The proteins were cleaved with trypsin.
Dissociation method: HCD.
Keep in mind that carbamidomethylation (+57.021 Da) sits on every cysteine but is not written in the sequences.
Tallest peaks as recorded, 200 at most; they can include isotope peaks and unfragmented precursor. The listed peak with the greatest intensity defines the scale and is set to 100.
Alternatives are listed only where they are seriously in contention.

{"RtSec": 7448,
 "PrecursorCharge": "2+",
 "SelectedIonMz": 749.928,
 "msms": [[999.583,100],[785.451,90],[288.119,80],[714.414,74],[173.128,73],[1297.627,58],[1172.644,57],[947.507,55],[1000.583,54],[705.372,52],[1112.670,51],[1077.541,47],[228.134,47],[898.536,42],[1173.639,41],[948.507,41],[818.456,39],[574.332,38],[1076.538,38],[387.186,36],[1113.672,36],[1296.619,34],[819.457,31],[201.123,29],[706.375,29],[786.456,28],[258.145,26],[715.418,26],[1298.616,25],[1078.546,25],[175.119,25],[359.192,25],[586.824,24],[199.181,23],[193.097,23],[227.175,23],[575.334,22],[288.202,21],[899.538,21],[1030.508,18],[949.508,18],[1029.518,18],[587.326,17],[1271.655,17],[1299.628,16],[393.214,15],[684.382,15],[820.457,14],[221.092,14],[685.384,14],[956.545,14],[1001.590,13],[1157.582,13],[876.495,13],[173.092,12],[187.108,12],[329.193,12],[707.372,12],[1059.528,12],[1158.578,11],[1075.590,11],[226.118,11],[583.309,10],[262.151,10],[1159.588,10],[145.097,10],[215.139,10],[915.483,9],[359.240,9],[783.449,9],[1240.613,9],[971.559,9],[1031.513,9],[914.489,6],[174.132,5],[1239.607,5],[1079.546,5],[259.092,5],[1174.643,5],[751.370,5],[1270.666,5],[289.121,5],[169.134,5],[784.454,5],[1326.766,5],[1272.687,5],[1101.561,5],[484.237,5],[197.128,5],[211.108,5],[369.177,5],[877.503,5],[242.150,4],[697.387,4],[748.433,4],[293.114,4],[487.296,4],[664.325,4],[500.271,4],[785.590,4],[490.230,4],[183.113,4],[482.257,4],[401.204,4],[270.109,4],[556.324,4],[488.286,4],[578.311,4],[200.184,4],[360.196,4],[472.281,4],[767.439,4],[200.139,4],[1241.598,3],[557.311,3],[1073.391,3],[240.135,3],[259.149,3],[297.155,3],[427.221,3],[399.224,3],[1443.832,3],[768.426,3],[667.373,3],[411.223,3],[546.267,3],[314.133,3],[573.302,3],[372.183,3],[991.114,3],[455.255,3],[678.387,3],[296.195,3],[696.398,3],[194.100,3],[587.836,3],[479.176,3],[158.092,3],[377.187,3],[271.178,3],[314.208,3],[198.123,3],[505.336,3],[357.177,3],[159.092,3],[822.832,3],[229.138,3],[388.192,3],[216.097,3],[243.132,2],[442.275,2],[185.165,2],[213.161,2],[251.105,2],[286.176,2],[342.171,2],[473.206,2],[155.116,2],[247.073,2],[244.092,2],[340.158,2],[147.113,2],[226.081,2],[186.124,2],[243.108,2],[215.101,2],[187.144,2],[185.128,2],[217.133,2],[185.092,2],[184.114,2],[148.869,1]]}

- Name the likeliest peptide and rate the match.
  {"TADVITLAPSEILR": "firm"}

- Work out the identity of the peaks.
  175.119 y1 | 288.202 y2 | 898.536 y8 | 999.583 y9 | 1112.670 y10 | 1326.766 y12 | 173.092 b2 | 288.119 b3 | 387.186 b4 | 500.271 b5 | 158.092 y1-NH3 | 271.178 y2-NH3 | 697.387 y6-NH3 | 768.426 y7-NH3 | 270.109 b3-H2O | 369.177 b4-H2O | 482.257 b5-H2O | 583.309 b6-H2O | 696.398 b7-H2O | 767.439 b8-H2O | 145.097 a2 | 359.192 a4 | 286.176 internal TLA | 296.195 internal VIT-H2O | 314.133 internal PSE | 314.208 internal VIT | 399.224 internal ADVI | 427.221 internal PSEI | 289.121 b3 isotope | 360.196 a4 isotope | 388.192 b4 isotope | 899.538 y8 isotope | 1000.583 y9 isotope | 1001.590 y9 2nd isotope | 1113.672 y10 isotope
Likely interfering peptide: SLGYEELMSQALR (2+, m/z 748.87): 201.123 b2 | 258.145 b3 | 359.240 y3 | 487.296 y4 | 574.332 y5 | 705.372 y6 | 818.456 y7 | 1076.538 y9 | 1239.607 y10 | 1296.619 y11